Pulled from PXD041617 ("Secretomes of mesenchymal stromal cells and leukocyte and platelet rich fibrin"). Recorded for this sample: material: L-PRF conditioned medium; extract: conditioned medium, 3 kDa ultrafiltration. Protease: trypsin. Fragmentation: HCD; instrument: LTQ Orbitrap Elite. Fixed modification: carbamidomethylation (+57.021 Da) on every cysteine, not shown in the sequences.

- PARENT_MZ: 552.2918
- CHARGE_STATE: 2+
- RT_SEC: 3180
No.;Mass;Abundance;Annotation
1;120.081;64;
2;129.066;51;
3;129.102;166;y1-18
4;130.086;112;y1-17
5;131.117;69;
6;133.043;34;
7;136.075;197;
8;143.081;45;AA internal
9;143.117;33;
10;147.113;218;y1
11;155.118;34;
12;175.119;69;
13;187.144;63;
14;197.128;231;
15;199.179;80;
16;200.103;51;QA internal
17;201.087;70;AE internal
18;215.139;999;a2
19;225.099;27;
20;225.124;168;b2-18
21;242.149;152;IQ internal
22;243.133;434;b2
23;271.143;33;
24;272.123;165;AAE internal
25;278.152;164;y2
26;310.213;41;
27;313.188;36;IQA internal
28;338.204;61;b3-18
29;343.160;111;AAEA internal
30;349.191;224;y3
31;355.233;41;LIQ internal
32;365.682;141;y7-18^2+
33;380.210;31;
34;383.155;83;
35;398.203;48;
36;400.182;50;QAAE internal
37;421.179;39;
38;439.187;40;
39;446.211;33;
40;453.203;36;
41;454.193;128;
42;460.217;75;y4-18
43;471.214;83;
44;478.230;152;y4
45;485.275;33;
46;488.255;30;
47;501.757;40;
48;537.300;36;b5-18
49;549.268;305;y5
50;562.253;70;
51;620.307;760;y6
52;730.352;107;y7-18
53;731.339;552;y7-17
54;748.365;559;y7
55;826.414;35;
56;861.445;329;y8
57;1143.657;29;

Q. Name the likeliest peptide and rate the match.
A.
1. ELIQAAEAMK, secure, 99%

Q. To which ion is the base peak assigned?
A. m/z 215.139 is due to a2, that is, the first 2 residues (EL), charge 1+, minus CO.

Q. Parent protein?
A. Talin-1 (TLN1, Q9Y490), residues 2282 to 2291 (other genes whose proteins hold it: 1).